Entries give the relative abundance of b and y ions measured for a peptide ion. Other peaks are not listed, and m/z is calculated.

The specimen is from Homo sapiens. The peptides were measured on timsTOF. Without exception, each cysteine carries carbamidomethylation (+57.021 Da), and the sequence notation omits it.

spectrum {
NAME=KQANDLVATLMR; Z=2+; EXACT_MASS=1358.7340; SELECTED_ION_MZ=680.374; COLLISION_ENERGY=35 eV
419.243 : 51 [y3]
520.291 : 37 [y4]
557.268 : 30 [b5]
591.328 : 100 [y5]
670.352 : 34 [b6]
690.397 : 42 [y6]
803.481 : 91 [y7]
840.457 : 36 [b8]
918.508 : 38 [y8]
1032.551 : 44 [y9]
1054.589 : 47 [b10]
1103.588 : 94 [y10]
1231.646 : 73 [y11]
}

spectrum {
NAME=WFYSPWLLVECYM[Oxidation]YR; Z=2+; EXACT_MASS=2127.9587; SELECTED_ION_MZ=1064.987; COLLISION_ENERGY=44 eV
334.155 : 54 [b2]
485.218 : 23 [y3]
497.218 : 100 [b3]
584.250 : 67 [b4]
808.312 : 38 [y5]
867.382 : 33 [b6]
937.354 : 37 [y6]
980.466 : 54 [b7]
1036.423 : 42 [y7]
1093.551 : 24 [b8]
1149.507 : 56 [y8]
1192.619 : 16 [b9]
1545.723 : 20 [y11]
1632.755 : 30 [y12]
}

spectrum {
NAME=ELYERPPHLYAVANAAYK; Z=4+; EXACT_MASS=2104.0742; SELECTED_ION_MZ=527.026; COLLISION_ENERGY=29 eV
310.176 : 85 [y2]
319.169 : 99 [y6^2]
381.213 : 40 [y3]
452.250 : 56 [y4]
566.293 : 40 [y5]
568.298 : 90 [b9^2]
637.330 : 49 [y6]
685.349 : 100 [b11^2]
691.341 : 34 [b5]
707.878 : 59 [y13^2]
736.399 : 39 [y7]
807.436 : 29 [y8]
827.423 : 55 [b14^2]
850.449 : 52 [y15^2]
970.499 : 42 [y9]
1135.589 : 27 [b9]
}

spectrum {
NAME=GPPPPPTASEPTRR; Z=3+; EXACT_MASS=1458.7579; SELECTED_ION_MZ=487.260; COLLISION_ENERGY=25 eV
459.244 : 27 [y8^2]
507.770 : 14 [y9^2]
529.320 : 9 [y4]
556.296 : 14 [y10^2]
604.823 : 37 [y11^2]
644.340 : 16 [b7]
653.349 : 100 [y12^2]
745.395 : 14 [y6]
1111.585 : 8 [y10]
}

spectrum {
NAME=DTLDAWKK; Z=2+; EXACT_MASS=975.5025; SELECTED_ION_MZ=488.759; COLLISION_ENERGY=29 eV
217.082 : 32 [b2]
275.208 : 26 [y2]
445.193 : 31 [b4]
461.287 : 25 [y3]
516.230 : 25 [b5]
532.324 : 34 [y4]
647.351 : 83 [y5]
702.309 : 30 [b6]
760.435 : 100 [y6]
861.483 : 15 [y7]
}

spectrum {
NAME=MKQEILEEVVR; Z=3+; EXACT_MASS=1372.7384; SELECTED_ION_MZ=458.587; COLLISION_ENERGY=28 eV
260.143 : 27 [b2]
274.187 : 26 [y2]
316.174 : 43 [y5^2]
373.256 : 56 [y3]
388.201 : 15 [b3]
429.258 : 27 [y7^2]
502.298 : 84 [y4]
517.244 : 56 [b4]
600.321 : 29 [b10^2]
621.856 : 54 [y10^2]
630.328 : 43 [b5]
631.341 : 100 [y5]
743.412 : 35 [b6]
744.425 : 39 [y6]
857.509 : 19 [y7]
872.455 : 14 [b7]
986.552 : 17 [y8]
}

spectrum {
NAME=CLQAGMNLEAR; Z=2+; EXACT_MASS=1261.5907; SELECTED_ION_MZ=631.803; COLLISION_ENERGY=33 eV
246.156 : 28 [y2]
274.122 : 99 [b2]
375.199 : 32 [y3]
402.181 : 58 [b3]
473.218 : 42 [b4]
488.283 : 38 [y4]
530.239 : 21 [b5]
602.326 : 79 [y5]
661.280 : 22 [b6]
733.366 : 48 [y6]
790.388 : 82 [y7]
861.425 : 100 [y8]
989.483 : 76 [y9]
}

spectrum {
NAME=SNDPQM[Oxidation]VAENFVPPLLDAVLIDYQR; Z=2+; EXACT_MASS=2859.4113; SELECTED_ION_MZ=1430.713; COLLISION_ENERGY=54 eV
581.268 : 80 [y4]
694.352 : 79 [y5]
807.436 : 99 [y6]
906.504 : 49 [y7]
988.404 : 51 [b9]
1348.584 : 100 [b12]
1512.842 : 61 [y13]
}

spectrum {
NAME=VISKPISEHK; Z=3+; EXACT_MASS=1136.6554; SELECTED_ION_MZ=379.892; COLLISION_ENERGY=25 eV
284.172 : 25 [y2]
355.695 : 48 [y6^2]
413.214 : 14 [y3]
419.743 : 30 [y7^2]
463.259 : 24 [y8^2]
500.246 : 11 [y4]
519.801 : 35 [y9^2]
613.330 : 11 [y5]
638.424 : 18 [b6]
710.383 : 100 [y6]
838.478 : 18 [y7]
925.510 : 11 [y8]
}